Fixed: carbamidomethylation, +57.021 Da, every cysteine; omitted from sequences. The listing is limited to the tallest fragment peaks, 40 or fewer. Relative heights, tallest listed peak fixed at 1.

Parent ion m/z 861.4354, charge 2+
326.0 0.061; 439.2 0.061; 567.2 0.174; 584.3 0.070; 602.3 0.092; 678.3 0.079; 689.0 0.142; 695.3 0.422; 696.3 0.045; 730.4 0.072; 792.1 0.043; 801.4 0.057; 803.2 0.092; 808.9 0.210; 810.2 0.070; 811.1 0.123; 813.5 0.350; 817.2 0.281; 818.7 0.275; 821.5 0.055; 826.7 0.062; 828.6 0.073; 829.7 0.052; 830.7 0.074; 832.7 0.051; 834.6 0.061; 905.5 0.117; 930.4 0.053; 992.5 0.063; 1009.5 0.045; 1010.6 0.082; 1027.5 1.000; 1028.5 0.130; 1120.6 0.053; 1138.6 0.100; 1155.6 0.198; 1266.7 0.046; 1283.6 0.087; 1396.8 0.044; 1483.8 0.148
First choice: QQS(-18.01)LQQPLSQNQQGR
Confidence: 0.75
Next best: other (prob. 0.25)
Peaks accounted for:
326.0 0.061 = b3; 439.2 0.061 = b4; 567.2 0.174 = b5; 584.3 0.070 = y5-H2O; 602.3 0.092 = y5; 678.3 0.079 = b6-NH3; 689.0 0.142 = ?; 695.3 0.422 = b6; 696.3 0.045 = b6 13C; 730.4 0.072 = y6; 792.1 0.043 = ?; 801.4 0.057 = ?; 803.2 0.092 = ?; 808.9 0.210 = ?; 810.2 0.070 = ?; 811.1 0.123 = ?; 813.5 0.350 = ?; 817.2 0.281 = y7; 818.7 0.275 = ?; 821.5 0.055 = ?; 826.7 0.062 = ?; 828.6 0.073 = ?; 829.7 0.052 = ?; 830.7 0.074 = ?; 832.7 0.051 = ?; 834.6 0.061 = ?; 905.5 0.117 = b8; 930.4 0.053 = y8; 992.5 0.063 = b9; 1009.5 0.045 = y9-H2O; 1010.6 0.082 = y9-NH3; 1027.5 1.000 = y9; 1028.5 0.130 = y9 13C; 1120.6 0.053 = b10; 1138.6 0.100 = y10-NH3; 1155.6 0.198 = y10; 1266.7 0.046 = y11-NH3; 1283.6 0.087 = y11; 1396.8 0.044 = y12; 1483.8 0.148 = ?

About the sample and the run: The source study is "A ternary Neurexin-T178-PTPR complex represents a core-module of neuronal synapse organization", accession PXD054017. Species in the dataset: Mus musculus and Rattus norvegicus. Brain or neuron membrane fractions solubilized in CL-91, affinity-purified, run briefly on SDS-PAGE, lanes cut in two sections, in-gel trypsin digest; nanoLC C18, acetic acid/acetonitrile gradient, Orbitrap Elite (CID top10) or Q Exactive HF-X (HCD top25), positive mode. For digestion, trypsin was used. Fragmentation: CID. The fragment scans are low resolution (about ±0.5 m/z).